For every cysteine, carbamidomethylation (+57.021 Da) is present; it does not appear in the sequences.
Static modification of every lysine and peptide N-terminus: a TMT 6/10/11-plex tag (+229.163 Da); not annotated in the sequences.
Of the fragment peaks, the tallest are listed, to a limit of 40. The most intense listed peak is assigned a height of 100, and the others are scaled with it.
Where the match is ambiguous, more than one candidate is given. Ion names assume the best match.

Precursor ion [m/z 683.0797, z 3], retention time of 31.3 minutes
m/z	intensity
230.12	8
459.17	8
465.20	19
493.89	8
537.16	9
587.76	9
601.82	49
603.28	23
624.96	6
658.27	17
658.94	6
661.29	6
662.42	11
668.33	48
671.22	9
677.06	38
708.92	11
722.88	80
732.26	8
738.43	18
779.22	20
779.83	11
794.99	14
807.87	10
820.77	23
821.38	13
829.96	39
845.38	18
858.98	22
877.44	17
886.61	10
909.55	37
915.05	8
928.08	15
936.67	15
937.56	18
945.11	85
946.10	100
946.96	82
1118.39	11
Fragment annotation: 722.88 b9++, 601.82 b7++, 829.96 b11++, 677.06 parent-H2O+++, 603.28 y5, 858.98 y13++, 465.20 b4++, 845.38 y7, 738.43 y11++, 658.27 b8++, 877.44 b12-H2O++, 928.08 b13-H2O++, 794.99 y12++, 821.38 b11-H2O++ or b11-NH3++, 779.83 b10++, 1118.39 y10, 886.61 b12++, 493.89 b5++, 732.26 y6, 230.12 b2++, 459.17 b2
Proposed sequence: TQLKGSELEITLTR (almost certain, 99%)
PTMs: only the fixed ones; Mass error: +4.0 ppm; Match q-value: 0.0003; Protein's organism: Homo sapiens; Order not shown by the fragments: S6-E7, T13-R14

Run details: The sample was sourced from Homo sapiens. The sample: material: cultured cells (cell lysate); medium: RPMI with 10% FBS. Digestion protease: trypsin. Instrument: Orbitrap Fusion Lumos, CID. The fragment scans are low resolution (about ±0.5 m/z).